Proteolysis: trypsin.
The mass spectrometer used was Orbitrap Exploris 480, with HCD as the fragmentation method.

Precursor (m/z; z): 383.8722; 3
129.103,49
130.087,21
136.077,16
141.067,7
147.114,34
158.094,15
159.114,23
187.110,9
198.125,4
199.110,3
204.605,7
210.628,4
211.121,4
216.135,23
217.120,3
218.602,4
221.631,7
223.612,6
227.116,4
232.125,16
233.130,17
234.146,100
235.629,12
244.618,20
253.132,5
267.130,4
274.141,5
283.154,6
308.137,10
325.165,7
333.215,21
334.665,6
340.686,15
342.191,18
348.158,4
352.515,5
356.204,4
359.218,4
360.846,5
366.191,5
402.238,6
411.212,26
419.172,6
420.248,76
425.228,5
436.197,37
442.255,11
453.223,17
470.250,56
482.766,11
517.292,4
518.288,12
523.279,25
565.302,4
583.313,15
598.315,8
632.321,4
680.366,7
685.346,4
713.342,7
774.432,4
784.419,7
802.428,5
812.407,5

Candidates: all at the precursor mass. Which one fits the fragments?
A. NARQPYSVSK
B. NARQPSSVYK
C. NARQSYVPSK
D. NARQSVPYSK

Option A: NARQPYSVSK.

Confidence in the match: very strong
Ion assignments:
y1-H2O: 129.103
y1-NH3: 130.087
immonium Y: 136.077
y1: 147.114
a2: 158.094
internal-SV-CO: 159.114
internal-SV: 187.110
y4++: 210.628
y2-H2O: 216.135
y2-NH3: 217.120
b4-NH3++: 227.116
y2: 234.146
b4++: 235.629
internal-SVS: 274.141
y5-H2O++: 283.154
b3-NH3: 325.165
y3: 333.215
y6++: 340.686
b3: 342.191
internal-PYS: 348.158
internal-ARQ: 356.204
y4-H2O: 402.238
y4: 420.248
a4: 442.255
b4-NH3: 453.223
b4: 470.250
y8++: 482.766
y9++: 518.288
y5-H2O: 565.302
y5: 583.313
y6: 680.366
b6-NH3: 713.342